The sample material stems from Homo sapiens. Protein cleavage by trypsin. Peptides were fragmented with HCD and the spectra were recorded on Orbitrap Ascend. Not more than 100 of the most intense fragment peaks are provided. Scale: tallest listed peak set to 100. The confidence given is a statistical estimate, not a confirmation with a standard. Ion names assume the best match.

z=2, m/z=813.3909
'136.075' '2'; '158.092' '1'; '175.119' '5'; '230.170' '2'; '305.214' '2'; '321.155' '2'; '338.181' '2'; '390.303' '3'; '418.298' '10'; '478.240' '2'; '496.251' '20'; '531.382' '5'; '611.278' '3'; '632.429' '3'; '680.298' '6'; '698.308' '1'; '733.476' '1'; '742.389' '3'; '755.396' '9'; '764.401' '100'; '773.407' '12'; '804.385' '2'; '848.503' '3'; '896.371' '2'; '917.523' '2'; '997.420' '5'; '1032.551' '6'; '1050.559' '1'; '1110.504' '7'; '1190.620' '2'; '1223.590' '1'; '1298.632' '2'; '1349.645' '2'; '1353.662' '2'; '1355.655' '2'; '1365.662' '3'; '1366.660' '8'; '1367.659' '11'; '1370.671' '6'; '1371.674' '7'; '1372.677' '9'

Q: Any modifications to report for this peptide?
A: Yes. Modification(s): a TMTpro tag on the N-terminus and phosphorylation on S6.

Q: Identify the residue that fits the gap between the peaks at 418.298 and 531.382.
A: The observed gap, 113.084, agrees with the residue mass of leucine or isoleucine (L/I), 113.084.

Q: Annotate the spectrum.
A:
ion	m/z
immonium Y	136.075
y(1)-17	158.092
y(1)	175.119
whole tag	305.214
y(2)-17	321.155
y(2)	338.181
a(1)	390.303
b(1)	418.298
y(4)-18	478.240
y(4)	496.251
b(2)	531.382
y(5)	611.278
b(3)	632.429
y(6)-98	680.298
b(4)	733.476
precursor-98(2+)	764.401
precursor-18(2+)	804.385
b(5)	848.503
y(8)-98	896.371
b(6)-98	917.523
y(9)-98	997.420
b(7)-98	1032.551
y(10)-98	1110.504
b(9)-98	1190.620

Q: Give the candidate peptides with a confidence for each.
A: [TMTpro]-LITTDS[Phospho]DGTYR (99%)